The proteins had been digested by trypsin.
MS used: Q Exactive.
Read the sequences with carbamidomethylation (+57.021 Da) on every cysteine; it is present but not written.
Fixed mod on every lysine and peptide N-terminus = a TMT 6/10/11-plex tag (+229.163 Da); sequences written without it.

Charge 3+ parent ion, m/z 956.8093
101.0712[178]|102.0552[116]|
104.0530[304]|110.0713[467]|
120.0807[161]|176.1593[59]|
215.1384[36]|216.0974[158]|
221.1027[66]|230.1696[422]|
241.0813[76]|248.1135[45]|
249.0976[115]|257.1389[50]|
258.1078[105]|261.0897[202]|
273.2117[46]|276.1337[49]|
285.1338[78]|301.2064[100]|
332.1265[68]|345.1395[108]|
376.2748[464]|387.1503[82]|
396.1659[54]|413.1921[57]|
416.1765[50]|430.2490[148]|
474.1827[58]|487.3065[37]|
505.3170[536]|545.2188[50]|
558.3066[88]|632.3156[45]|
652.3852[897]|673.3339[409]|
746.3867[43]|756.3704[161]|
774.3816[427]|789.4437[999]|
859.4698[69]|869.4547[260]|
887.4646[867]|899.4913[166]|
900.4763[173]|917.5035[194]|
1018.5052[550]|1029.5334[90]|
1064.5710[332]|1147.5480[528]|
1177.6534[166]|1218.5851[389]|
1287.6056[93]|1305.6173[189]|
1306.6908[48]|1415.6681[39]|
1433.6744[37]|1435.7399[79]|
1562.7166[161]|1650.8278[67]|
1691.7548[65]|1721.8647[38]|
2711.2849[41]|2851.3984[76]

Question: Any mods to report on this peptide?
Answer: Nope.

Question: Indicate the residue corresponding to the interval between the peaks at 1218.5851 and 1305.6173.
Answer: That is a gap of 87.0322, so it matches serine (S) (residue mass 87.0320).

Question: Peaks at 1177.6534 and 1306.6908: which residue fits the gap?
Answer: Subtraction gives 129.0374, which matches the residue mass of glutamate (E) (129.0426).

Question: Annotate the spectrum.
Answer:
y1	376.2748
y2	505.3170
y3	652.3852
y4	789.4437
y5	917.5035
y6	1064.5710
y7	1177.6534
y8	1306.6908
y9	1435.7399
y11	1650.8278
y12	1721.8647
b1	301.2064
b2	430.2490
b3	558.3066
b4	673.3339
b5	774.3816
b6	887.4646
b7	1018.5052
b8	1147.5480
b9	1218.5851
b10	1305.6173
b11	1433.6744
b12	1562.7166
b13	1691.7548
y2-H2O	487.3065
y5-H2O	899.4913
y5-NH3	900.4763
b5-H2O	756.3704
b6-H2O	869.4547
b10-H2O	1287.6056
b11-H2O	1415.6681
a1	273.2117
a5	746.3867
a6	859.4698
int(TL)	215.1384
int(SQ)	216.0974
int(HF-CO)	257.1389
int(EQ)	258.1078
int(ME)	261.0897
int(FQ)	276.1337
int(HF)	285.1338
int(MEA)	332.1265
int(QDT)	345.1395
int(QEE)	387.1503
int(FQH)	413.1921
int(EASQ)	416.1765
int(EQDT)	474.1827
immonium Q	101.0712
immonium E	102.0552
immonium M	104.0530
immonium H	110.0713
immonium F	120.0807
intact tag	230.1696

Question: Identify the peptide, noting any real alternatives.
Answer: AEQDTLMEASQEELFQHFEK
Confidence: near certain, 99%